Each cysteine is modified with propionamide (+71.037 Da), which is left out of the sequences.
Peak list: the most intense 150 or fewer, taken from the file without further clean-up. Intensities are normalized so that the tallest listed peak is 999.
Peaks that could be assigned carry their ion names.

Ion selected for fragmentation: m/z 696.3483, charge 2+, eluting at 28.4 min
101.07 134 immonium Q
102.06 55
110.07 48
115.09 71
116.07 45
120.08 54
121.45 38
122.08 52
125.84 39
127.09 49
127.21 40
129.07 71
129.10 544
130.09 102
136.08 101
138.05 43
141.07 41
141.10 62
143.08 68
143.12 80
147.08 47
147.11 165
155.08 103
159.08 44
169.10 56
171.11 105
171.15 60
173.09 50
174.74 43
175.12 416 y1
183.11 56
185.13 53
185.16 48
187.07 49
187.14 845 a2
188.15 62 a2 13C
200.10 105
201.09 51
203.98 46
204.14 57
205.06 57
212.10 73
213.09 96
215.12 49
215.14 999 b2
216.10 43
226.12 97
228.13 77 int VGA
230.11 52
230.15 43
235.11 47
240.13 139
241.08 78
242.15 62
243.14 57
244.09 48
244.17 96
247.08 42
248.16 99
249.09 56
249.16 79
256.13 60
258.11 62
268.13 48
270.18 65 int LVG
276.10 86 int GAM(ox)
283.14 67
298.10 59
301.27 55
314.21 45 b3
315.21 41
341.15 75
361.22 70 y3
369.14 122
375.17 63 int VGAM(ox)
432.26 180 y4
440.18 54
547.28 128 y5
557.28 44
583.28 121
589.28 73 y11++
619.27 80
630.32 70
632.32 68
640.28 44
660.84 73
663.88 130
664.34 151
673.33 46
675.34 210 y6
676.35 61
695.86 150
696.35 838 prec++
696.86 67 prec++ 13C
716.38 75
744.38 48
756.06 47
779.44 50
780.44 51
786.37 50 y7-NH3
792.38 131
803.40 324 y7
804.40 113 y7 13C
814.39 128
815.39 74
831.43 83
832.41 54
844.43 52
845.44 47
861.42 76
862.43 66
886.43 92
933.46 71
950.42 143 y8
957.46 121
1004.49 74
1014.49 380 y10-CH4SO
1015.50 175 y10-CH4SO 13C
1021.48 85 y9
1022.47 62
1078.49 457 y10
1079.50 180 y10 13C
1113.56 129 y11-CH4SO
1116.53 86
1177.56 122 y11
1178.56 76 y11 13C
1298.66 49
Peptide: TLVGAM(ox)QQDASVR, high, 99%
Elemental formula: C56H98N18O21S | Precursor mass error: -3.9 ppm | Explained intensity: 48% | Bonds covered: 10 of 12 | Measured neutral mass: 1390.682 Da | Residues the ladder does not order: T1-L2, S11-V12

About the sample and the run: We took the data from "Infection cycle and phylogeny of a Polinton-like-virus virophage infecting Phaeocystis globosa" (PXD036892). Viral lysates: SDS lysis, SDS-PAGE and in-gel trypsin digestion, 60 min gradient. Cells: SDS lysis, bead beating and sonication, S-Trap in-solution trypsin digestion, 120 min gradient. Nano-LC-MS/MS on Q Exactive Plus or HF, positive mode, data-dependent HCD. Sample details: method: Q Exactive HF. Cleaved with trypsin. Fragmentation = HCD.